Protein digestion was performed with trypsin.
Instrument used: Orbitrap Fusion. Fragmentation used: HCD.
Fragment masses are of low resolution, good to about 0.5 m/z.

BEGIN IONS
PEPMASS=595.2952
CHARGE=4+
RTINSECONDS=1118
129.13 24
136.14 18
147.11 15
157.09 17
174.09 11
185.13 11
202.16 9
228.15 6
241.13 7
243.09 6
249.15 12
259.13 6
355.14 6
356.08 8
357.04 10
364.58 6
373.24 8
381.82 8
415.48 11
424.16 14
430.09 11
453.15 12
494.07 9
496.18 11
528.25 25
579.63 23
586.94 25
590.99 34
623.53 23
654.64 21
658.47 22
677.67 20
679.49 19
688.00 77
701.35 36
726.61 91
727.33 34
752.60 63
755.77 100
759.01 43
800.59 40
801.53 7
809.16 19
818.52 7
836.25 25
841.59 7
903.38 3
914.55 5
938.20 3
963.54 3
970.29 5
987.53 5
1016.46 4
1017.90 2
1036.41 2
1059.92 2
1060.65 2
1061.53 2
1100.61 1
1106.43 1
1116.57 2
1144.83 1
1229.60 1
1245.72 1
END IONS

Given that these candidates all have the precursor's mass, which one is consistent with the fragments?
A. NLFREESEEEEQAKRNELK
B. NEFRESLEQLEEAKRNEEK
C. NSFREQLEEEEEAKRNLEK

Best fit: C
Matched b and y ions: 9 for A, 12 for B and 19 for C.

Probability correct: 0.99
Peak identities: 147.11 y1 | 430.09 y7 2+ | 1245.72 y10 | 623.53 y10 2+ | 688.00 y11 2+ | 752.60 y12 2+ | 809.16 y13 2+ | 677.67 y16 3+ | 726.61 y17 3+ | 755.77 y18 3+ | 202.16 b2 | 381.82 b6 2+ | 129.13 y1-H2O | 259.13 y2-NH3 | 841.59 y7-NH3 | 185.13 b2-NH3 | 174.09 a2 | 590.99 parent-H2O 4+